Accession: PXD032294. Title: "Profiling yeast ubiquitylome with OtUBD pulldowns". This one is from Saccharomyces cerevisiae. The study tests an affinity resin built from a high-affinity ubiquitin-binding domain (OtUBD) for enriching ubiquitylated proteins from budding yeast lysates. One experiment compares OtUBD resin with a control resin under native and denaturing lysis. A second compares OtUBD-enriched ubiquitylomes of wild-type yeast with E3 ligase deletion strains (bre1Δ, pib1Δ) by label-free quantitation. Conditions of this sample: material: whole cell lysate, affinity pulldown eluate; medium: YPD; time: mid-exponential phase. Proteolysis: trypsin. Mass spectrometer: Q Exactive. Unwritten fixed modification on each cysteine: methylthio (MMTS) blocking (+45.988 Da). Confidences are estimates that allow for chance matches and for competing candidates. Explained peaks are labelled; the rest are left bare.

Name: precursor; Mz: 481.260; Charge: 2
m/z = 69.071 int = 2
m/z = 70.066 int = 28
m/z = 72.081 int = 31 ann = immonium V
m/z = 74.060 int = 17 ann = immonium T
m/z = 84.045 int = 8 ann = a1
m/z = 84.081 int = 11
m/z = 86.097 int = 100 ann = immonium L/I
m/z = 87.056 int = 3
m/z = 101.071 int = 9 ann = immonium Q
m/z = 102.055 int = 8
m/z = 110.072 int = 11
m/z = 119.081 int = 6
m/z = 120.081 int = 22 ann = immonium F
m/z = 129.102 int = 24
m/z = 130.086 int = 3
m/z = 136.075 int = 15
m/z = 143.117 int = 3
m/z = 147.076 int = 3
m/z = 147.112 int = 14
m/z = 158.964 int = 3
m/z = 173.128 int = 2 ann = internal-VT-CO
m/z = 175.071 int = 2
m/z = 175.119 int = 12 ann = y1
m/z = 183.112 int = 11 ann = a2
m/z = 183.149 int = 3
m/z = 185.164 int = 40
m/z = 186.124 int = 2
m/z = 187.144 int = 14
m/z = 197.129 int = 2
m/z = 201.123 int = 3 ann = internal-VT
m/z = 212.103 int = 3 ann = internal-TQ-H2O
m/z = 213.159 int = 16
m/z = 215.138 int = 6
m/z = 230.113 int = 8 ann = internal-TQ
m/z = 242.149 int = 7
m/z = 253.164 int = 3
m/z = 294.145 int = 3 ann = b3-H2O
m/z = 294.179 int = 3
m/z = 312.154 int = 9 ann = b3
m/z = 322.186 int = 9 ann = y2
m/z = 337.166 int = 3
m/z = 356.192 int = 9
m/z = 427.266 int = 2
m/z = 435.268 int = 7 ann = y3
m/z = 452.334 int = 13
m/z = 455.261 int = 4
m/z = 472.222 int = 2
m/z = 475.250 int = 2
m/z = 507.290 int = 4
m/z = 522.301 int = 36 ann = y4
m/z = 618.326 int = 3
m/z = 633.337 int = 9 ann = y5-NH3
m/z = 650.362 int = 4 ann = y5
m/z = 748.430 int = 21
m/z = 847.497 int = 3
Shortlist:
1. (-17.03)-QVTQSLFR - almost certain, 99%
Share of listed intensity explained: 51%
Source protein: Exocyst complex component EXO70 (EXO70, P19658)
Neutral mass: 960.505 Da
Stretches of unproven order: Q1-T3